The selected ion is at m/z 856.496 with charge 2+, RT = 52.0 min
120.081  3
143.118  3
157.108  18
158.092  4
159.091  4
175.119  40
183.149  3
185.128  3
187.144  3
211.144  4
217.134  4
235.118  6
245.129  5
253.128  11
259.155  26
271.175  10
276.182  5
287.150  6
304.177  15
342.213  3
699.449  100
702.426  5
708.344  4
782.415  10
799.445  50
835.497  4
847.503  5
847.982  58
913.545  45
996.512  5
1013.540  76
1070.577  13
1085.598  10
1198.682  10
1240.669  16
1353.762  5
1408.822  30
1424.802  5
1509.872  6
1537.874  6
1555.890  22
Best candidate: RFPIIGDVDGLGLALR
Estimated confidence: 0.99
Modifications: none
Theoretical neutral mass: 1710.9781 Da
Share of listed intensity explained: 90%
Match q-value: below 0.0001
Measured neutral mass: 1710.977 Da
Order not fixed by the main ion series: P3-I4, G6-D7, V8-D9, L11-G12
Annotation:
699.449: y7
1013.540: b9
847.982: prec-NH3(2+)
799.445: b7
913.545: y9
175.119: y1
1408.822: y14
1555.890: y15
157.108: y1-H2O
1240.669: b12
304.177: b2
1070.577: b10
1198.682: y12
1085.598: y11
271.175: y2-NH3
782.415: b7-NH3
1537.874: b15
287.150: b2-NH3
1509.872: a15
996.512: b9-NH3
276.182: a2
847.503: prec-H2O(2+)
245.129: internal FP
1353.762: b13
1424.802: b14
211.144: internal PI
217.134: internal FP-CO
158.092: y1-NH3
342.213: y3-NH3
120.081: imm(F)
183.149: internal PI-CO
185.128: internal LA

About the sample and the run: The protease used was trypsin. Spectra from Q Exactive.